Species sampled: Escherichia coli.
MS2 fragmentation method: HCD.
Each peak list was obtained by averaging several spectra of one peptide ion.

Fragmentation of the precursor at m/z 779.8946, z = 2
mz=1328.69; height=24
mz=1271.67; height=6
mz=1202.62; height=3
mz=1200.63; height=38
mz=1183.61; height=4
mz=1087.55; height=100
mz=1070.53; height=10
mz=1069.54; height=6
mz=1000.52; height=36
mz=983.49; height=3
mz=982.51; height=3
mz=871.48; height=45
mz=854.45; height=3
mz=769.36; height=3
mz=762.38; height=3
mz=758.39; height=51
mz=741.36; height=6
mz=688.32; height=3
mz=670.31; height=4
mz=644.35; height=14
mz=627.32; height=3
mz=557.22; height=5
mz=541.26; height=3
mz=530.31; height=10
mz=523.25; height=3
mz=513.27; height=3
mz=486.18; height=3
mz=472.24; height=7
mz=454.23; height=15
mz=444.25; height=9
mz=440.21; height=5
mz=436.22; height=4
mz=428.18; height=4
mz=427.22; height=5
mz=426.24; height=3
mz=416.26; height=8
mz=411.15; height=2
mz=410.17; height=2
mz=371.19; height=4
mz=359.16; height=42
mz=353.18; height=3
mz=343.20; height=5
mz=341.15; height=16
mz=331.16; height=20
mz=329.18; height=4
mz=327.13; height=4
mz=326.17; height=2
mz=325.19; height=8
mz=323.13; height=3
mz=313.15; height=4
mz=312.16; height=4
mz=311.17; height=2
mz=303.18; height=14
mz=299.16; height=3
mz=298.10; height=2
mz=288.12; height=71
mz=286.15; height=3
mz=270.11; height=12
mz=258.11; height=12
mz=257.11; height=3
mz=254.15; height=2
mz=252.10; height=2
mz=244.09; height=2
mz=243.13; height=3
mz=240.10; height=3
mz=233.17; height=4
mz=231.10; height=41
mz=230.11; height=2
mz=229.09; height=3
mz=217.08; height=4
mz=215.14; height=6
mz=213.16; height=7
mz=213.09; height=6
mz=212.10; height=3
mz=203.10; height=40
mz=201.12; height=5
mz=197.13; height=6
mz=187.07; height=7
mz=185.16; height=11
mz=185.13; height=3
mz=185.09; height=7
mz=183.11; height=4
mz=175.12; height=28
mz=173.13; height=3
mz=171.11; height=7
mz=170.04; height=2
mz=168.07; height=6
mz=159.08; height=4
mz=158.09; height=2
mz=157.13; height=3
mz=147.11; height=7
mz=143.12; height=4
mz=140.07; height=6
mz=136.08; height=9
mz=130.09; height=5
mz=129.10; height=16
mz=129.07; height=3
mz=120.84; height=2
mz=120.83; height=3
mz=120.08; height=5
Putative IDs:
1. TEGALSEINNNLQR (prob. 99%)
Elemental formula: C63H107N21O25 | Calculated monoisotopic mass: 1557.7747 Da | Matched intensity: 79% | Backbone bonds with an ion: 12 of 13 | Protein match: Flagellin (fliC, P04949) | Location: 78-91 | Organism: Escherichia coli
Identified fragments:
- 129.07: internal GA
- 157.13: internal AL-28
- 158.09: y1-17
- 159.08: internal EG-28
- 173.13: internal LS-28
- 175.12: y1
- 183.11: internal LS-18
- 185.13: internal AL
- 187.07: internal EG
- 201.12: internal LS
- 203.10: a2
- 213.09: b2-18
- 215.14: internal EI-28
- 217.08: internal SE
- 229.09: internal NN
- 231.10: b2
- 240.10: internal EGA-18
- 243.13: internal EI
- 258.11: internal EGA
- 270.11: b3-18
- 286.15: y2-17
- 288.12: b3
- 303.18: y2
- 329.18: internal GALS
- 331.16: a4
- 341.15: b4-18
- 359.16: b4
- 371.19: internal EGAL
- 416.26: y3
- 444.25: a5
- 454.23: b5-18
- 472.24: b5
- 513.27: y4-17
- 530.31: y4
- 541.26: b6-18
- 627.32: y5-17
- 644.35: y5
- 670.31: b7-18
- 688.32: b7
- 741.36: y6-17
- 758.39: y6
- 854.45: y7-17
- 871.48: y7
- 982.51: y8-18
- 983.49: y8-17
- 1000.52: y8
- 1069.54: y9-18
- 1070.53: y9-17
- 1087.55: y9
- 1183.61: y10-17
- 1200.63: y10
- 1271.67: y11
- 1328.69: y12